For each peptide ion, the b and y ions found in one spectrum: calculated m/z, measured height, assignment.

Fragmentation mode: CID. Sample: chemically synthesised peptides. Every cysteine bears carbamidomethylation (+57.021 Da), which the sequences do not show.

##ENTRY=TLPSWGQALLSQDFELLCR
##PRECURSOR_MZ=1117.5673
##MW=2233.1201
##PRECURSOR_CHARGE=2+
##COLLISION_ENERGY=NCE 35
Product m/z	Rel. Int.	Annotation
335.150	42	y2
448.234	84	y3
561.318	207	y4
584.277	37	y9^2
585.303	82	b5
642.325	26	b6
690.360	135	y5
697.361	162	y11^2
732.879	17	y12^2
770.383	55	b7
825.419	70	y14^2
837.429	326	y6
841.420	90	b8
918.459	192	y15^2
952.456	287	y7
954.504	249	b9
1067.043	136	y18^2
1067.588	443	b10
1080.514	350	y8
1154.620	74	b11
1167.546	999	y9
1280.630	512	y10
1282.679	81	b12
1393.714	251	y11
1397.706	80	b13
1464.752	239	y12
1544.774	58	b14
1592.810	80	y13
1649.832	410	y14
1673.817	56	b15
1786.901	80	b16
1835.911	83	y15
1899.985	54	b17
1922.943	28	y16

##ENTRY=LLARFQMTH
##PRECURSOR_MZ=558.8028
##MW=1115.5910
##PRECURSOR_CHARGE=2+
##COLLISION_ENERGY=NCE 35
Product m/z	Rel. Int.	Annotation
227.175	122	b2
257.124	244	y2
298.213	34	b3
301.195	98	b5^2
332.150	52	y5^2
365.224	125	b6^2
388.165	463	y3
410.200	592	y6^2
454.314	131	b4
481.268	127	b8^2
502.261	544	y8^2
516.224	207	y4
601.382	69	b5
663.292	61	y5
729.441	356	b6
819.393	34	y6
860.481	411	b7
890.430	192	y7
961.529	999	b8
1003.514	81	y8

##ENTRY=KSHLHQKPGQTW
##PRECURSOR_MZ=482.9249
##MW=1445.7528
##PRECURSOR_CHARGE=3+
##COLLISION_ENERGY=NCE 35
Product m/z	Rel. Int.	Annotation
177.100	1	b3^2
205.097	275	y1
216.134	17	b2
302.172	132	b5^2
306.145	175	y2
353.193	25	b3
358.690	5	y6^2
366.201	81	b6^2
422.719	63	y7^2
430.248	130	b7^2
434.203	12	y3
466.277	55	b4
478.775	2	b8^2
491.225	79	y4
491.249	79	y8^2
507.286	30	b9^2
547.791	42	y9^2
571.315	327	b10^2
588.278	159	y5
603.336	106	b5
616.320	165	y10^2
621.839	599	b11^2
659.836	999	y11^2
716.373	81	y6
731.395	52	b6
844.431	69	y7
859.490	8	b7
981.490	18	y8
1013.564	4	b9
1094.574	4	y9

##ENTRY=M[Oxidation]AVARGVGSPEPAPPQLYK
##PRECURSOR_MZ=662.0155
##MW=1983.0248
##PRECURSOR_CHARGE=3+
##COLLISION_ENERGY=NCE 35
Product m/z	Rel. Int.	Annotation
212.134	2	y3^2
219.080	22	b2
273.147	1	b5^2
276.163	4	y4^2
301.658	11	b6^2
310.176	9	y2
318.148	42	b3
351.192	7	b7^2
373.216	168	y6^2
379.703	7	b8^2
389.185	2	b4
408.734	2	y7^2
423.219	34	b9^2
423.260	34	y3
457.261	999	y8^2
471.745	49	b10^2
536.266	681	b11^2
545.286	20	b5
551.319	9	y4
570.308	415	y10^2
584.793	50	b12^2
602.308	21	b6
613.824	105	y11^2
620.311	247	b13^2
642.335	114	y12^2
648.372	37	y5
668.838	6	b14^2
701.376	92	b7
717.364	7	b15^2
720.380	17	y14^2
745.424	405	y6
758.398	54	b8
781.393	16	b16^2
798.431	27	y15^2
816.461	40	y7
833.949	175	y16^2
837.935	19	b17^2
845.430	438	b9
883.483	75	y17^2
913.514	618	y8
919.002	18	y18^2
919.467	108	b18^2
942.483	14	b10
1042.557	30	y9
1071.525	422	b11
1139.609	29	y10
1168.578	2	b12
1239.615	24	b13
1283.663	7	y12
1336.668	1	b14

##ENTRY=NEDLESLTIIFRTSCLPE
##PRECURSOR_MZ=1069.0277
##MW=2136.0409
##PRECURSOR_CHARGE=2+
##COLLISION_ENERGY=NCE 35
Product m/z	Rel. Int.	Annotation
358.197	144	y3
359.120	61	b3
472.204	58	b4
518.228	73	y4
561.784	16	y9^2
601.246	113	b5
605.260	67	y5
618.326	45	y10^2
688.278	60	b6
706.308	126	y6
716.378	101	b12^2
725.392	74	y12^2
766.901	65	b13^2
768.908	24	y13^2
801.362	165	b7
810.417	112	b14^2
862.409	559	y7
890.433	414	b15^2
902.410	179	b8
946.975	410	b16^2
947.485	569	y16^2
995.501	354	b17^2
1009.477	767	y8
1015.494	347	b9
1122.561	999	y9
1128.578	214	b10
1235.645	154	y10
1275.647	120	b11
1336.693	205	y11
1431.748	231	b12
1449.777	138	y12
1532.796	138	b13
1536.809	112	y13
1619.828	136	b14
1665.852	27	y14
1778.936	10	y15
1779.858	274	b15
1892.942	866	b16
1893.963	890	y16

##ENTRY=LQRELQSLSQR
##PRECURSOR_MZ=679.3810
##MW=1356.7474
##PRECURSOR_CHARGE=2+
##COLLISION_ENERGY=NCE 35
Product m/z	Rel. Int.	Annotation
242.150	93	b2
303.178	129	y2
390.210	407	y3
398.251	261	b3
416.238	122	y7^2
428.238	21	b7^2
503.294	201	y4
527.294	258	b4
528.296	253	b9^2
558.810	351	y9^2
590.326	999	y5
592.325	143	b10^2
622.839	411	y10^2
640.378	244	b5
718.384	336	y6
768.436	446	b6
831.468	694	y7
855.468	158	b7
960.511	711	y8
968.552	617	b8
1055.584	301	b9
1116.612	21	y9
1183.643	594	b10

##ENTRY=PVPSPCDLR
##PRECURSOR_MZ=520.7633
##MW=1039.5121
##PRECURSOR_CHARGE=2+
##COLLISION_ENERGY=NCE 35
Product m/z	Rel. Int.	Annotation
175.119	74	y1
197.128	176	b2
282.134	5	y4^2
288.203	132	y2
294.181	6	b3
330.660	18	y5^2
374.176	10	y6^2
381.213	14	b4
403.230	4	y3
422.703	999	y7^2
472.237	25	y8^2
478.266	21	b5
563.261	4	y4
638.297	39	b6
660.313	37	y5
747.345	16	y6
753.324	89	b7
844.398	873	y7
866.408	211	b8
943.467	3	y8

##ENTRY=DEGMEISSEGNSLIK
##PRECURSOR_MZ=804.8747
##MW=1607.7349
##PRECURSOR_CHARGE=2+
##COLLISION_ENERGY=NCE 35
Product m/z	Rel. Int.	Annotation
245.077	24	b2
260.197	24	y2
302.098	103	b3
373.281	22	y3
424.230	2	y8^2
433.139	56	b4
460.313	62	y4
524.288	11	y10^2
562.181	155	b5
574.356	48	y5
588.809	8	y11^2
631.377	272	y6
654.329	19	y12^2
675.265	303	b6
682.840	78	y13^2
747.361	18	y14^2
760.420	147	y7
762.297	114	b7
847.452	307	y8
849.329	39	b8
934.484	999	y9
978.372	88	b9
1035.394	27	b10
1047.568	396	y10
1149.436	41	b11
1176.611	259	y11
1236.469	29	b12
1307.651	17	y12
1349.553	38	b13
1364.673	28	y13
1462.637	95	b14

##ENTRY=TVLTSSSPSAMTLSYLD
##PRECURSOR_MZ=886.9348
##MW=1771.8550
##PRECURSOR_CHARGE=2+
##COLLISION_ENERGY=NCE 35
Product m/z	Rel. Int.	Annotation
314.207	37	b3
410.192	73	y3
415.255	66	b4
497.224	189	y4
502.287	54	b5
589.319	115	b6
610.308	113	y5
676.351	286	b7
711.356	346	y6
773.404	46	b8
842.396	455	y7
860.436	91	b9
913.434	164	y8
931.473	199	b10
1000.466	50	y9
1062.514	326	b11
1097.518	999	y10
1163.561	130	b12
1184.550	301	y11
1271.582	68	y12
1276.645	366	b13
1358.614	166	y13
1363.677	137	b14
1459.662	152	y14
1526.741	237	b15
1572.746	8	y15

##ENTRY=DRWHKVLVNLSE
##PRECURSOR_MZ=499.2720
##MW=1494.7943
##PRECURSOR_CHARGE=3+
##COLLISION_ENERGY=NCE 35
Product m/z	Rel. Int.	Annotation
148.060	46	y1
235.092	97	y2
272.135	1	b2
298.140	5	b4^2
348.177	8	y3
362.188	31	b5^2
458.215	2	b3
462.219	13	y4
468.264	27	b7^2
517.798	31	b8^2
561.288	15	y5
574.820	45	b9^2
595.274	20	b4
631.362	382	b10^2
674.878	999	b11^2
723.369	1	b5
773.440	1	y7
822.437	1	b6
901.535	1	y8
935.521	1	b7
1034.589	1	b8

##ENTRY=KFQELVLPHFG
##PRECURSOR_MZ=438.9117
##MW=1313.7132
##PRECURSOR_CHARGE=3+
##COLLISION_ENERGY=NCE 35
Product m/z	Rel. Int.	Annotation
138.589	1	b2^2
223.108	7	y2
229.113	44	y4^2
267.140	13	b4^2
276.171	5	b2
285.655	247	y5^2
323.682	209	b5^2
335.190	98	y6^2
360.167	33	y3
373.216	411	b6^2
391.732	71	y7^2
404.229	13	b3
429.758	912	b7^2
456.253	10	y8^2
457.219	999	y4
478.284	2	b8^2
520.282	1	y9^2
533.272	234	b4
546.814	16	b9^2
570.303	528	y5
593.816	15	y10^2
620.348	8	b10^2
646.356	345	b5
669.372	649	y6
745.424	437	b6
782.456	3	y7
858.508	17	b7
911.499	1	y8

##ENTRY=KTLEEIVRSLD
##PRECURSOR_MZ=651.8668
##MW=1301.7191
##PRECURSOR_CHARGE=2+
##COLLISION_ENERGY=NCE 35
Product m/z	Rel. Int.	Annotation
230.150	53	b2
247.129	22	y2
295.169	5	y5^2
301.163	1	b5^2
334.161	11	y3
343.234	33	b3
407.239	11	b7^2
416.232	5	y7^2
472.277	101	b4
480.753	8	y8^2
485.290	253	b8^2
490.262	471	y4
528.806	239	b9^2
537.295	38	y9^2
585.348	890	b10^2
589.330	471	y5
601.319	114	b5
702.414	427	y6
714.403	171	b6
813.472	297	b7
831.457	658	y7
960.500	530	y8
969.573	102	b8
1056.605	73	b9
1073.584	797	y9
1169.689	6	b10
1174.631	999	y10